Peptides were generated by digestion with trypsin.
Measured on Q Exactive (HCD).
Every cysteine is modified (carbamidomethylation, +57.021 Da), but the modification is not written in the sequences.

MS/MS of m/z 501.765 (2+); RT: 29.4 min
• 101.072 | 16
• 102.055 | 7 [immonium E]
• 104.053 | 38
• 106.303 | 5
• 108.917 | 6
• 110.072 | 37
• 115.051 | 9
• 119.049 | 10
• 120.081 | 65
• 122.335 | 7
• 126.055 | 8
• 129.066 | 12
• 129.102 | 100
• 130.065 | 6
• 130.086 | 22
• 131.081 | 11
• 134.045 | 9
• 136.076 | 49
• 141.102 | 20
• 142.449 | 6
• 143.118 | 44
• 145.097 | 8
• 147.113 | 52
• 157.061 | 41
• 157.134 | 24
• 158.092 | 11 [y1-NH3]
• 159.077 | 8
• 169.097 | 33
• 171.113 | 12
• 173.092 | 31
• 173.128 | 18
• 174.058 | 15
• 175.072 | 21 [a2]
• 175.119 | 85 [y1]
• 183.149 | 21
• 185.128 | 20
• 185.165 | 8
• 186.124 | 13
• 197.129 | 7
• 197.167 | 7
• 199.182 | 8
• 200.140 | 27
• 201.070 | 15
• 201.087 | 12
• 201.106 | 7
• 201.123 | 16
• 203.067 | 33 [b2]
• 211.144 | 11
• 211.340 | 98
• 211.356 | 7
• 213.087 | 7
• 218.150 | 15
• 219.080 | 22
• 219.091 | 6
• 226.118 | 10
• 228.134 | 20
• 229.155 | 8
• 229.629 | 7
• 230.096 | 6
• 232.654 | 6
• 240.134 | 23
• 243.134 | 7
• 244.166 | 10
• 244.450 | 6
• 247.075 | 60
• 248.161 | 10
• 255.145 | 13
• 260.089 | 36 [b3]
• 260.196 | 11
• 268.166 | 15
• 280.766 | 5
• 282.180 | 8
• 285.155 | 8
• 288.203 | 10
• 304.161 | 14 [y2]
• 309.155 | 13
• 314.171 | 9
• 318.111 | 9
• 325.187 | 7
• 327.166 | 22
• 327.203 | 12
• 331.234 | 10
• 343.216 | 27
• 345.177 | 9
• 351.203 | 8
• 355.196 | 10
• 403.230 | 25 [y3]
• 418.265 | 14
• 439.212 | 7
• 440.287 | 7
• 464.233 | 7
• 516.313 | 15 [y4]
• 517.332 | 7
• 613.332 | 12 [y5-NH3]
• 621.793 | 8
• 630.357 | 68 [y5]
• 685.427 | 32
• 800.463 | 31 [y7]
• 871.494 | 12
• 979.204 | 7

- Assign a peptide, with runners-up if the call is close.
  SDGINLVER, 99%

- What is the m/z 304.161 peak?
  Assignment for m/z 304.161: y2, i.e. the last 2 residues (ER), charge 1+.

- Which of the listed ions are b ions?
  b2 and b3.

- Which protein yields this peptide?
  alkaline phosphatase (A0A1I8IPA2), residues 296 to 304 (not unique: other genes encoding it, 4).

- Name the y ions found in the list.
  y1, y2, y3, y4, y5 and y7.